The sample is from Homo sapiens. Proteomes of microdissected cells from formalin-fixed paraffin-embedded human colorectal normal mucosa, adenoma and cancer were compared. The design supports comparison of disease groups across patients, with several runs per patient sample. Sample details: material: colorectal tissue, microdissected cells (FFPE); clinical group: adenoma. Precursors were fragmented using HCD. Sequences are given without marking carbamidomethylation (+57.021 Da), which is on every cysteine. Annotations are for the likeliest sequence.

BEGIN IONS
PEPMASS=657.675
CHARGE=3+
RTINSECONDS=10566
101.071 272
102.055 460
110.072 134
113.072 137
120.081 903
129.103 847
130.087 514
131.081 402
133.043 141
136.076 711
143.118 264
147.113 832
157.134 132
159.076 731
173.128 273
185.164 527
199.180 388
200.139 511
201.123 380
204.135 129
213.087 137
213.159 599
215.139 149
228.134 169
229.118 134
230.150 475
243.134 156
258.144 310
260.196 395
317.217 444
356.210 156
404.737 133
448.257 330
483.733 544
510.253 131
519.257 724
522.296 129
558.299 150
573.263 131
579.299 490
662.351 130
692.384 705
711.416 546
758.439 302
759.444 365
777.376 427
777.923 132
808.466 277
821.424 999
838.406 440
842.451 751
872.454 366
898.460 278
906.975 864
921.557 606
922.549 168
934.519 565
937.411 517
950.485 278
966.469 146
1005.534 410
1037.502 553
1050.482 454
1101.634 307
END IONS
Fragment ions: 821.424 -> y7, 906.975 -> y16++, 129.103 -> y1-H2O, 147.113 -> y1, 842.451 -> y15++, 159.076 -> b2, 519.257 -> b10++, 692.384 -> y6, 934.519 -> y8, 1037.502 -> b10, 483.733 -> b9++, 130.087 -> y1-NH3, 579.299 -> y5, 102.055 -> immonium E, 317.217 -> y3, 838.406 -> b8, 1005.534 -> y9, 131.081 -> a2, 260.196 -> y2, 448.257 -> y4, 950.485 -> y17++, 898.460 -> y16-NH3++, 101.071 -> immonium Q, 243.134 -> int. LE, 558.299 -> y10-H2O++, 215.139 -> int. LE-CO, 966.469 -> b9, 777.923 -> y14++, 510.253 -> b10-H2O++, 573.263 -> b5
Hits:
1. ASEERPPAQALEIMMGLK, 99%
Mods: none
Chemical formula: C84H143N23O27S2
Calculated monoisotopic mass: 1969.9965 Da
Bonds covered: 15 of 17
Organism: Homo sapiens
Order taken from the database: P6-A8
Further peaks fit a co-eluting peptide: NLVRLDPILCDCILEK (3+, m/z 657.69): 228.134 -> b2, 662.351 -> y5, 711.416 -> b6, 777.376 -> y6, 808.466 -> b7, 921.557 -> b8, 937.411 -> y7